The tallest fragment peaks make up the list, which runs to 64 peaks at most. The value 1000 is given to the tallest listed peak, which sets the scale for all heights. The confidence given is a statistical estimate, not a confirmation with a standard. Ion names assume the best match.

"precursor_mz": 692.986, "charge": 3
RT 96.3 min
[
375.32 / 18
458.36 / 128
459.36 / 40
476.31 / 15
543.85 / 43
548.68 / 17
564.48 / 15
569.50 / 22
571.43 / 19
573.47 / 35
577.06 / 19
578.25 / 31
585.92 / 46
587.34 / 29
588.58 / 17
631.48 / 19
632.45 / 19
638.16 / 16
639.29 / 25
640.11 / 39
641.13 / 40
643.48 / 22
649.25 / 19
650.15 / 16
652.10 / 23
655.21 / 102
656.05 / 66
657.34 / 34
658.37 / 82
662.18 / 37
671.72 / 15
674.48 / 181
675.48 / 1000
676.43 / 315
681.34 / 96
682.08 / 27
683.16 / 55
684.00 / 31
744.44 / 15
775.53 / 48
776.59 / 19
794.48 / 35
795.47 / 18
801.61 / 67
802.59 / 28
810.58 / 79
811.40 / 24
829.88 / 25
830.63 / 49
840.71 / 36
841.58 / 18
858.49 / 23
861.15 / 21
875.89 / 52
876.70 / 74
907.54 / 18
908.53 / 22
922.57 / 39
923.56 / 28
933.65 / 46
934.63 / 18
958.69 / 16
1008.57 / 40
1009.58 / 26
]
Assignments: 458.36 is y4; 573.47 is y5; 674.48 is y6; 775.53 is y7; 922.57 is y8; 933.65 is y16^2; 655.21 is y17^3; 810.58 is b14^2; 681.34 is b7-17; 459.36 is y4 isotope; 776.59 is y7 isotope; 923.56 is y8 isotope
Peptide call: NPDADKGPWC(pam)FTTDPSVR (confidence 85%); another sequence or form (confidence 15%)
Formula: C90H133N25O30S
Calculated monoisotopic mass: 2075.9371 Da
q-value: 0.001
From protein: Plasminogen (PLG, P00747)
Taxon: Homo sapiens
Residues whose order the peaks leave open: D3-C10, P15-R18

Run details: Derived from Homo sapiens. Experimental condition: material: carotid atherosclerotic plaque tissue; clinical group: carotid atherosclerosis; method: SDS-PAGE in-gel tryptic digest, label-free LC-MS/MS; fraction: gel band 1. Digestion protease: trypsin. Fragmentation method: CID. Low-resolution MS/MS; allow 0.5 m/z on fragment masses.